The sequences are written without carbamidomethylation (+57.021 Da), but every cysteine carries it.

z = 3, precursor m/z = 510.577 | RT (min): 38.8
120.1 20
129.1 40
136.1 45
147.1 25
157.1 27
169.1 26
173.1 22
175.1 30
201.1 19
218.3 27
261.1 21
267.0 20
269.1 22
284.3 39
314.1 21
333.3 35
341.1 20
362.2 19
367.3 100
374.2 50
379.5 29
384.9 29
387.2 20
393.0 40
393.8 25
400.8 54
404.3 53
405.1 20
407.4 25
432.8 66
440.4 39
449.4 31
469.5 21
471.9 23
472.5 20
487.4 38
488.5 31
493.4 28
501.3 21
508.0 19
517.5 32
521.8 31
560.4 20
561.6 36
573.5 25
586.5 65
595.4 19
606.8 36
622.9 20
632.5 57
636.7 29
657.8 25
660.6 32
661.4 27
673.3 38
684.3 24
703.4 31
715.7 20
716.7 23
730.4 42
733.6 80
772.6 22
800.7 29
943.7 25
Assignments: y1 (175.1) | b2 (269.1) | y3 (333.3) | y8^2 (400.8) | y4 (404.3) | y4 iso1 (405.1) | y5 (517.5) | b5 (560.4) | y6 (632.5) | b6 (673.3) | y7 (703.4) | b7 (730.4) | y8 (800.7)
Suggested sequence: MHGM[Oxidation]SLGPADLAASR (85%) or M[Oxidation]HGMSLGPADLAASR (10%)
The peaks do not settle the modification site.
Mods: oxidation on M4
Calculated mass: 1528.7126 Da
Share of listed intensity explained: 23%

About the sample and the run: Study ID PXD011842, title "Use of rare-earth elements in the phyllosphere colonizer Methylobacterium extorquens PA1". The sample was taken from Methylorubrum extorquens PA1. Sample conditions: strain: PA1; material: bacterial cells. Digested with trypsin. Fragmentation: HCD; instrument: Orbitrap Fusion. Low-resolution MS/MS; allow 0.5 m/z on fragment masses.